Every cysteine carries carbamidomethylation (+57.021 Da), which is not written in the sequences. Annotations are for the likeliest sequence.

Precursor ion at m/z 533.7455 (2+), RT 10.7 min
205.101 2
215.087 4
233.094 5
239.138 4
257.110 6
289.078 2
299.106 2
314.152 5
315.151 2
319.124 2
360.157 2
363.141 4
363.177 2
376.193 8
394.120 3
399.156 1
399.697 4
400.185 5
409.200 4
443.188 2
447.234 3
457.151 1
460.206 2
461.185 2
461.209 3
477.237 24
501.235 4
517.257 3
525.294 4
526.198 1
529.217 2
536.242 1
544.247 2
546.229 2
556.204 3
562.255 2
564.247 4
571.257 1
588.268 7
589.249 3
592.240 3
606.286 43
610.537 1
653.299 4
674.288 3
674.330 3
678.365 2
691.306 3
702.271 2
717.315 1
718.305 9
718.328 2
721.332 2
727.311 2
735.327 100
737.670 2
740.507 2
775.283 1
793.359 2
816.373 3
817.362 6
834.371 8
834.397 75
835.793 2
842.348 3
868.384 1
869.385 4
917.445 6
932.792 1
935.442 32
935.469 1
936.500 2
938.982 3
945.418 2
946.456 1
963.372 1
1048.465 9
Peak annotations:
  205.101 a2
  215.087 b2-H2O
  233.094 b2
  314.152 b3-H2O
  376.193 y3
  443.188 b4-H2O
  460.206 y4-NH3
  461.209 b4
  477.237 y4
  588.268 y5-H2O
  589.249 y5-NH3
  606.286 y5
  691.306 b6
  717.315 y6-H2O
  718.305 y6-NH3
  735.327 y6
  816.373 y7-H2O
  817.362 y7-NH3
  834.397 y7
  917.445 y8-H2O
  935.442 y8
Best candidate: MTVEETSNR, firm
Modifications: none | Molecular formula: C41H71N13O18S | Backbone bonds with an ion: 6 of 8 | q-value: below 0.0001 | From protein: Calcineurin-like phosphoesterase (SAMN05444388_102505, A0A1M5JGP1) | Residues: 1030-1038

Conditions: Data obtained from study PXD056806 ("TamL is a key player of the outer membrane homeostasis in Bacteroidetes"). The sample was prepared from Flavobacterium johnsoniae. The sample: medium: CYE medium. The protease used was trypsin. The experiment used timsTOF Pro as its mass spectrometer.